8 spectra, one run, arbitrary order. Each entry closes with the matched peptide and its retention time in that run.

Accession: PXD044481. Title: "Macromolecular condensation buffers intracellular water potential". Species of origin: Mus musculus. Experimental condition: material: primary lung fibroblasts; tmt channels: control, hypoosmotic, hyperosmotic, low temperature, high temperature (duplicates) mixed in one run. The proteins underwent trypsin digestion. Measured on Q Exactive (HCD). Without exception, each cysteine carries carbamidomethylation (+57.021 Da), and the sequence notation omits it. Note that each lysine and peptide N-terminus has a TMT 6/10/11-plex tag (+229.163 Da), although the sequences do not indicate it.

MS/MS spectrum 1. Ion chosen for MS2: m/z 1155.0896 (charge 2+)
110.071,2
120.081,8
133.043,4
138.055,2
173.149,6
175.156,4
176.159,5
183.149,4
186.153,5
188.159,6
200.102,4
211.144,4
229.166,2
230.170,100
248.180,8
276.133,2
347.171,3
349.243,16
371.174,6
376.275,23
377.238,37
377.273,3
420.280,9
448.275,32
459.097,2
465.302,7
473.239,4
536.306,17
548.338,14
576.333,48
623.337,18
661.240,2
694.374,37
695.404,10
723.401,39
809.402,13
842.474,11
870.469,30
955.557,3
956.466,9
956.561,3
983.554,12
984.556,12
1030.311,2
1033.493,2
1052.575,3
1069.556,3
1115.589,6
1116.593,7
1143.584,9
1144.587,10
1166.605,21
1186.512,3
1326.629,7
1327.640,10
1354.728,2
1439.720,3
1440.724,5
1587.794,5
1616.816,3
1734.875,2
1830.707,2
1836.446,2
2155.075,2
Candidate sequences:
1) FAQFFLCPLFDASCK 99%
Marked peaks:
m/z 120.08: immonium F
m/z 133.04: immonium C(cam)
m/z 183.15: int PL-CO
m/z 200.10: int AQ
m/z 211.14: int PL
m/z 230.17: cleaved tag
m/z 276.13: int QF
m/z 347.17: int AQF
m/z 349.24: a1
m/z 371.17: int LCP
m/z 376.28: y1
m/z 377.24: b1
m/z 420.28: a2
m/z 448.28: b2
m/z 473.24: int PLFD
m/z 536.31: y2
m/z 548.34: a3
m/z 576.33: b3
m/z 623.34: y3
m/z 694.37: y4
m/z 695.40: a4
m/z 723.40: b4
m/z 809.40: y5
m/z 842.47: a5
m/z 870.47: b5
m/z 955.56: a6
m/z 956.47: y6
m/z 956.56: a6 isotope
m/z 983.55: b6
m/z 984.56: b6 isotope
m/z 1069.56: y7
m/z 1115.59: a7
m/z 1116.59: a7 isotope
m/z 1143.58: b7
m/z 1144.59: b7 isotope
m/z 1166.61: y8
m/z 1326.63: y9
m/z 1327.64: y9 isotope
m/z 1439.72: y10
Eluted at 149.7 min

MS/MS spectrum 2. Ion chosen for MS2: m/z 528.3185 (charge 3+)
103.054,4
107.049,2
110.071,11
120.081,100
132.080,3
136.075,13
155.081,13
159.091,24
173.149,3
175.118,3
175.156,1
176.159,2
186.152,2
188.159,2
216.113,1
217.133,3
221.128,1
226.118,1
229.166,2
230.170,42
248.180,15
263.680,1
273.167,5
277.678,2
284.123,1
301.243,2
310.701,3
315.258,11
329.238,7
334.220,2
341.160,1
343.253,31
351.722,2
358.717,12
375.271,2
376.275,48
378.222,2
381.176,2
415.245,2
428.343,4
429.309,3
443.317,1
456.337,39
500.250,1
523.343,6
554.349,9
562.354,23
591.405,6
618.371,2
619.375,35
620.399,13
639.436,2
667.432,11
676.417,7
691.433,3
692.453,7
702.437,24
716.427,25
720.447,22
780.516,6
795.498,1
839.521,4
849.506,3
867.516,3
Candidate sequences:
1) LLYTFPGWK 99%
Marked peaks:
m/z 120.08: immonium F
m/z 136.08: immonium Y
m/z 155.08: int PG
m/z 159.09: immonium W
m/z 230.17: cleaved tag
m/z 273.17: y2-NH3++
m/z 315.26: a1
m/z 341.16: int PGW
m/z 343.25: b1
m/z 358.72: y4++
m/z 376.28: y1
m/z 428.34: a2
m/z 456.34: b2
m/z 562.35: y2
m/z 591.41: a3
m/z 619.38: y3
m/z 692.45: a4
m/z 702.44: b4-H2O
m/z 716.43: y4
m/z 720.45: b4
m/z 839.52: a5
m/z 849.51: b5-H2O
m/z 867.52: b5
Apparently also in the isolation window: VPQLLIAPFK [z=3] - y2 523.34, b3 554.35, y3 620.40, b4 667.43, y4 691.43, b5 780.52
Eluted at 145.4 min

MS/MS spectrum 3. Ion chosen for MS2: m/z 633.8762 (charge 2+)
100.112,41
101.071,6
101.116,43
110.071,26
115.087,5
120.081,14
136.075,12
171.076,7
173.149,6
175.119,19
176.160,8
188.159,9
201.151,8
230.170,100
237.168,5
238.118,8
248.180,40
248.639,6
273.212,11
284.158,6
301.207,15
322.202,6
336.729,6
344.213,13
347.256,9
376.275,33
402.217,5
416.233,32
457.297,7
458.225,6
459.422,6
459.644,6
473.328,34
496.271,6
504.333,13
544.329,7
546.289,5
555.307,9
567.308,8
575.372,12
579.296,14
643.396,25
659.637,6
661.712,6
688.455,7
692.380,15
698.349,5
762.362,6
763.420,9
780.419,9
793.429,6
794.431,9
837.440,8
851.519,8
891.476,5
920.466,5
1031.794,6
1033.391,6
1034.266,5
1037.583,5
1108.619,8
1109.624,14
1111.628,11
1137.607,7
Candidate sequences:
1) ADYLAQK 99%
Marked peaks:
m/z 101.07: immonium Q
m/z 136.08: immonium Y
m/z 230.17: cleaved tag
m/z 273.21: a1
m/z 301.21: b1
m/z 376.28: y1
m/z 416.23: b2
m/z 504.33: y2
m/z 575.37: y3
m/z 579.30: b3
m/z 688.46: y4
m/z 692.38: b4
m/z 763.42: b5
m/z 851.52: y5
m/z 891.48: b6
Eluted at 74.7 min

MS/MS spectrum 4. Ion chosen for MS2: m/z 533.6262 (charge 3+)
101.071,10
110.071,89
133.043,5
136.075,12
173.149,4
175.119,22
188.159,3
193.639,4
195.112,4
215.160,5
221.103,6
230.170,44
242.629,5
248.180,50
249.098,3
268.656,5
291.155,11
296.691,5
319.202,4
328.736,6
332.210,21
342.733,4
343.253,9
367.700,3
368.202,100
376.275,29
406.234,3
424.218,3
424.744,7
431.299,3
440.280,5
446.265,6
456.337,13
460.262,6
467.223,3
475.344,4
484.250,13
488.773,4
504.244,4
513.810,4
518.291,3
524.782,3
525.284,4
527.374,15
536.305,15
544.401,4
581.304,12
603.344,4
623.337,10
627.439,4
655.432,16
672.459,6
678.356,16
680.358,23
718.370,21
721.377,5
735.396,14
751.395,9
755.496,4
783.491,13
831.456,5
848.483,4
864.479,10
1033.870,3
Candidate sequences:
1) RAYDLAGSCK 99%
Marked peaks:
m/z 133.04: immonium C(cam)
m/z 136.08: immonium Y
m/z 193.64: b1++
m/z 230.17: cleaved tag
m/z 268.66: y2++
m/z 368.20: b4++
m/z 376.28: y1
m/z 424.74: b5++
m/z 440.28: b2-NH3
m/z 460.26: b6++
m/z 488.77: b7++
m/z 518.29: y2-H2O
m/z 536.31: y2
m/z 603.34: b3-NH3
m/z 623.34: y3
m/z 680.36: y4
m/z 718.37: b4-NH3
m/z 735.40: b4
m/z 751.40: y5
m/z 831.46: b5-NH3
m/z 848.48: b5
m/z 864.48: y6
Eluted at 58.7 min

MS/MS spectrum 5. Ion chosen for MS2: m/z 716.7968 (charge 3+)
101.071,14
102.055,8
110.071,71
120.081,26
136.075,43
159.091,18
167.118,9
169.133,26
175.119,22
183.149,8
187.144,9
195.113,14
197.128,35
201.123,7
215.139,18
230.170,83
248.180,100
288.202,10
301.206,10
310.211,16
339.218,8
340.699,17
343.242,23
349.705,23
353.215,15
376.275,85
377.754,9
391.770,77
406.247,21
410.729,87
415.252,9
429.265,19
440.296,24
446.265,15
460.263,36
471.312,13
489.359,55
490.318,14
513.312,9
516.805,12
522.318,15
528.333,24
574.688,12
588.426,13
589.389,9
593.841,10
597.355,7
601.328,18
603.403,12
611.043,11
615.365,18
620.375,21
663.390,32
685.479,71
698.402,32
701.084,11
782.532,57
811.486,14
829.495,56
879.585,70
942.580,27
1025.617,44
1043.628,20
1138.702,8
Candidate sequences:
1) AQVSTLLTLLPPPVLK 99%
Marked peaks:
m/z 101.07: immonium Q
m/z 167.12: int PP-CO
m/z 169.13: int PV-CO
m/z 187.14: int TL-CO
m/z 195.11: int PP
m/z 197.13: int PV
m/z 215.14: int TL
m/z 230.17: cleaved tag
m/z 301.21: b1
m/z 310.21: int PVL
m/z 343.24: y4++
m/z 376.28: y1
m/z 391.77: y5++
m/z 415.25: int STLL
m/z 429.27: b2
m/z 440.30: y6++
m/z 489.36: y2
m/z 528.33: b3
m/z 588.43: y3
m/z 597.36: b4-H2O
m/z 615.37: b4
m/z 685.48: y4
m/z 698.40: b5-H2O
m/z 782.53: y5
m/z 811.49: b6-H2O
m/z 829.50: b6
m/z 879.59: y6
m/z 942.58: b7
m/z 1025.62: b8-H2O
m/z 1043.63: b8
m/z 1138.70: b9-H2O
Eluted at 148.1 min

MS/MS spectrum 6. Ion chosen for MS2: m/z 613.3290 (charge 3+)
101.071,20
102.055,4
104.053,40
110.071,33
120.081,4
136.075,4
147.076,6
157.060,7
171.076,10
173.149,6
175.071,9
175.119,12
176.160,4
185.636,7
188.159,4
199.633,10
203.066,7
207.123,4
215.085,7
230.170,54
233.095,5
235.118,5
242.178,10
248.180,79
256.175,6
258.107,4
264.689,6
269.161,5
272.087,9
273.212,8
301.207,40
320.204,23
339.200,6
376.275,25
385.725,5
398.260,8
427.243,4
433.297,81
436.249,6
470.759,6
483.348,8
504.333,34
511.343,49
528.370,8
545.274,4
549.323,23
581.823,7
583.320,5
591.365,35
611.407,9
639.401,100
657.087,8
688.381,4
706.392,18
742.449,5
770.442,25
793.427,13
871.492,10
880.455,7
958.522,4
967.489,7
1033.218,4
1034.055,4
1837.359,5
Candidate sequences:
1) APLQMTSSSDSAGK 99%
Marked peaks:
m/z 101.07: immonium Q
m/z 104.05: immonium M
m/z 147.08: int SS-CO
m/z 157.06: int SS-H2O
m/z 175.07: int SS
m/z 203.07: int SD
m/z 215.09: int MT-H2O
m/z 230.17: cleaved tag
m/z 233.10: int MT
m/z 273.21: a1
m/z 301.21: b1
m/z 339.20: int PLQ
m/z 376.28: y1
m/z 398.26: b2
m/z 433.30: y2
m/z 483.35: a3
m/z 504.33: y3
m/z 511.34: b3
m/z 591.37: y4
m/z 611.41: a4
m/z 639.40: b4
m/z 688.38: y5-H2O
m/z 706.39: y5
m/z 742.45: a5
m/z 770.44: b5
m/z 793.43: y6
m/z 871.49: b6
m/z 880.46: y7
m/z 958.52: b7
m/z 967.49: y8
Eluted at 75.4 min

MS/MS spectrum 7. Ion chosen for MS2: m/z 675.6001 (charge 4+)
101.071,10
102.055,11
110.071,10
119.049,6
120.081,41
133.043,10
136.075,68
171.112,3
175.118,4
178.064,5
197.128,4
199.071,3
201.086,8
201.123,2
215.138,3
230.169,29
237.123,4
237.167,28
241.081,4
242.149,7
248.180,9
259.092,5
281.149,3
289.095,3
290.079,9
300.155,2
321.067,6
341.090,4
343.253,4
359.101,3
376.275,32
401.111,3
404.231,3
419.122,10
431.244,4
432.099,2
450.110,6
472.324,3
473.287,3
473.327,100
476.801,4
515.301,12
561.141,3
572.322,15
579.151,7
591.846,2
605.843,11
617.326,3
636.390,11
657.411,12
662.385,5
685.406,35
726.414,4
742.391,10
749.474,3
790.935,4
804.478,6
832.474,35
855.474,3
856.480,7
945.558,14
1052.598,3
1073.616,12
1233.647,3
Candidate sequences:
1) LGDGLFLQCCEEVAELYPK 99%
Marked peaks:
m/z 101.07: immonium Q
m/z 102.06: immonium E
m/z 120.08: immonium F
m/z 133.04: immonium C(cam)
m/z 136.08: immonium Y
m/z 171.11: int GL
m/z 201.09: int AE
m/z 230.17: cleaved tag
m/z 237.17: y2++
m/z 241.08: int EE-H2O
m/z 242.15: int LQ
m/z 259.09: int EE
m/z 289.10: int QC
m/z 290.08: int CE
m/z 300.16: int EVA
m/z 321.07: int CC
m/z 343.25: b1
m/z 376.28: y1
m/z 401.11: int CEE-H2O
m/z 419.12: int CEE
m/z 431.24: y5-NH3++
m/z 432.10: int CCE-H2O
m/z 450.11: int CCE
m/z 473.33: y2
m/z 515.30: b3
m/z 572.32: b4
m/z 579.15: int CCEE
m/z 636.39: y3
m/z 657.41: a5
m/z 685.41: b5
m/z 749.47: y4
m/z 804.48: a6
m/z 832.47: b6
m/z 945.56: b7
m/z 1073.62: b8
m/z 1233.65: b9
Eluted at 144.0 min

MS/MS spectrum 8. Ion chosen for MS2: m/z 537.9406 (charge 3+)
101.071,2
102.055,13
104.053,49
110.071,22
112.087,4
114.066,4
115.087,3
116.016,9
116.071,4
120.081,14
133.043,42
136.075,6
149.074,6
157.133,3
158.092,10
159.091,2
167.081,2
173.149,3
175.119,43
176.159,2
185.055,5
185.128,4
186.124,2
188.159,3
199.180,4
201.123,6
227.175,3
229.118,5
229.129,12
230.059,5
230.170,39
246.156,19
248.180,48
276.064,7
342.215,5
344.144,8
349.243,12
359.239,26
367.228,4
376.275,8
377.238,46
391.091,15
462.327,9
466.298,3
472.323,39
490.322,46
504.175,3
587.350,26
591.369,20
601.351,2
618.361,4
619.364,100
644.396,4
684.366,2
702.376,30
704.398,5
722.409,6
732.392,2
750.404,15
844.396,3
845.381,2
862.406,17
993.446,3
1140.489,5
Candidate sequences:
1) FLEMCDDLLAR 99%
Marked peaks:
m/z 102.06: immonium E
m/z 104.05: immonium M
m/z 112.09: immonium R-NH3
m/z 120.08: immonium F
m/z 133.04: immonium C(cam)
m/z 157.13: int LA-CO
m/z 158.09: y1-NH3
m/z 175.12: y1
m/z 185.13: int LA
m/z 199.18: int LL-CO
m/z 201.12: int DL-CO
m/z 227.18: int LL
m/z 229.12: int DL
m/z 229.13: y2-NH3
m/z 230.17: cleaved tag
m/z 246.16: y2
m/z 276.06: int CD
m/z 342.22: y3-NH3
m/z 344.14: int DDL
m/z 349.24: a1
m/z 359.24: y3
m/z 377.24: b1
m/z 391.09: int CDD
m/z 462.33: a2
m/z 472.32: y4
m/z 490.32: b2
m/z 504.18: int CDDL
m/z 587.35: y5
m/z 591.37: a3
m/z 601.35: b3-H2O
m/z 619.36: b3
m/z 684.37: y6-H2O
m/z 702.38: y6
m/z 722.41: a4
m/z 732.39: b4-H2O
m/z 750.40: b4
m/z 844.40: y7-H2O
m/z 845.38: y7-NH3
m/z 862.41: y7
m/z 993.45: y8
m/z 1140.49: b7
Eluted at 140.4 min